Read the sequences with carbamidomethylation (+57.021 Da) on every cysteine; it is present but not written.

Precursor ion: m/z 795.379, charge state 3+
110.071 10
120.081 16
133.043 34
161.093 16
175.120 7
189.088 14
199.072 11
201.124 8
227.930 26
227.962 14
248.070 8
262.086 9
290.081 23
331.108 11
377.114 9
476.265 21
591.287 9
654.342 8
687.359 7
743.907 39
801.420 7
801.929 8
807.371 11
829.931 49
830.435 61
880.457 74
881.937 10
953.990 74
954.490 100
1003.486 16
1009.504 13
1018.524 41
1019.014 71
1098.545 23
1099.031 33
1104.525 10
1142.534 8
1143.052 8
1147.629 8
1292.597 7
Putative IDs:
1. TSCEFTGDILRTPVSEDMLGR, confident, 99%
Molecular formula: C99H162N28O36S2 | Calculated monoisotopic mass: 2383.1148 Da | Explained intensity: 75% | Bond coverage: 14 of 20 | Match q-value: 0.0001 | Observed mass: 2383.115 Da | Residues whose order the peaks leave open: T1-S2, L10-R11, P13-V14, S15-E16, M18-G20
Ions assigned:
110.071 10 none
120.081 16 imm F
133.043 34 imm C(cam)
161.093 16 a2
175.120 7 y1
189.088 14 b2
199.072 11 none
201.124 8 none
227.930 26 none
227.962 14 none
248.070 8 SC internal
262.086 9 CE-28 internal
290.081 23 CE internal
331.108 11 b3-18
377.114 9 SCE internal
476.265 21 y4
591.287 9 y5
654.342 8 none
687.359 7 y12(2+)
743.907 39 y13(2+)
801.420 7 y14(2+)
801.929 8 none
807.371 11 y7
829.931 49 y15(2+)
830.435 61 y15(2+) M+1
880.457 74 y16(2+)
881.937 10 none
953.990 74 y17(2+)
954.490 100 y17(2+) M+1
1003.486 16 y9
1009.504 13 y18-18(2+)
1018.524 41 y18(2+)
1019.014 71 none
1098.545 23 y19(2+)
1099.031 33 none
1104.525 10 y10
1142.534 8 none
1143.052 8 none
1147.629 8 none
1292.597 7 none

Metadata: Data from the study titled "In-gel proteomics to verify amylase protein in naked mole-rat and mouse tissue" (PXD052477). Organisms in this study: Mus musculus and Heterocephalus glaber. Recorded for this sample: extract: in-gel tryptic digest. Protease for the digest: trypsin. Tandem mass spectra were obtained on Orbitrap Exploris 480 by means of HCD fragmentation.